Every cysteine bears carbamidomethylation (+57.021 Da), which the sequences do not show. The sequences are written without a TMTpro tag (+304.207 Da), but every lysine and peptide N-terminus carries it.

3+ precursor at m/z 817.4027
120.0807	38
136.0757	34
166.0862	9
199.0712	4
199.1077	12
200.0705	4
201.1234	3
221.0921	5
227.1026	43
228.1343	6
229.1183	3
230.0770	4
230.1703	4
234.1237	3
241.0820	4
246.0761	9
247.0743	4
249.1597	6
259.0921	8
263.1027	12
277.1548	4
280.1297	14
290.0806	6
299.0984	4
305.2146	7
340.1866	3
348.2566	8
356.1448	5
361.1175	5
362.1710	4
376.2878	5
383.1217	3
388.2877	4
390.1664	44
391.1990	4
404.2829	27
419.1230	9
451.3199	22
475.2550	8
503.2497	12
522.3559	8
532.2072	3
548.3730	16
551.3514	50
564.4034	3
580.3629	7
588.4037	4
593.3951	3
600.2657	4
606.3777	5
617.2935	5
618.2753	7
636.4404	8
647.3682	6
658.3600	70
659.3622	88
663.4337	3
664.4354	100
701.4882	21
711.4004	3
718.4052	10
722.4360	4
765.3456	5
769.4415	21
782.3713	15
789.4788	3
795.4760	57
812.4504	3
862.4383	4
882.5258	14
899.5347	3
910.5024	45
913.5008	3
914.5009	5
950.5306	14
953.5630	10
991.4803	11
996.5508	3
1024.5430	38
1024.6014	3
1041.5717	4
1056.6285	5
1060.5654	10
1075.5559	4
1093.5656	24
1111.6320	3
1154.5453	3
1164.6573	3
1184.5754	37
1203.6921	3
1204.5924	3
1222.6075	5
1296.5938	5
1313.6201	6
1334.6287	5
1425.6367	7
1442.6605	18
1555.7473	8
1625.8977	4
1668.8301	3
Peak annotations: 166.0862 -> y1, 280.1297 -> y2, 782.3713 -> y6, 404.2829 -> b1, 551.3514 -> b2, 664.4354 -> b3, 795.4760 -> b4, 910.5024 -> b5, 1024.5430 -> b6, 1184.5754 -> b7, 1313.6201 -> b8, 1442.6605 -> b9, 1555.7473 -> b10, 1668.8301 -> b11, 263.1027 -> y2-NH3, 765.3456 -> y6-NH3, 1296.5938 -> b8-NH3, 1425.6367 -> b9-NH3, 376.2878 -> a1, 636.4404 -> a3, 996.5508 -> a6, 199.1077 -> internal PE-CO, 227.1026 -> internal PE, 228.1343 -> internal LN, 230.0770 -> internal DN, 241.0820 -> internal EE-H2O, 247.0743 -> internal MD, 249.1597 -> internal YL-CO, 259.0921 -> internal EE, 277.1548 -> internal YL, 290.0806 -> internal CE, 340.1866 -> internal IPE, 361.1175 -> internal MDN, 390.1664 -> internal PEY, 391.1990 -> internal YLN, 419.1230 -> internal CEE, 503.2497 -> internal IPEY, 532.2072 -> internal CEEL, 617.2935 -> internal PEYLN, 120.0807 -> immonium F, 136.0757 -> immonium Y, 305.2146 -> cleaved tag
Peptide call: VFIMDNCEELIPEYLNF, confident
Modifications: only the fixed ones; Chemical formula: C106[13C]7H169N21[15N]2O33S2; Monoisotopic mass: 2449.1870 Da; Precursor error: -0.3 ppm; Share of listed intensity explained: 58%; Bonds covered: 13 of 16; Termini: one end was not made by the enzyme; Residues whose order the peaks leave open: P12-L15

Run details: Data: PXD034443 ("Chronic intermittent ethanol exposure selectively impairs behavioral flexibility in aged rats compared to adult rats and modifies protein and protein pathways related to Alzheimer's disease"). The sample derives from Rattus norvegicus. Sample conditions: material: hippocampus; time: young adult (8 weeks old at start); tmt mix: ethanol gavage and water gavage rats; fraction: 24. Proteolysis was carried out with trypsin. The instrument in this experiment was Q Exactive HF.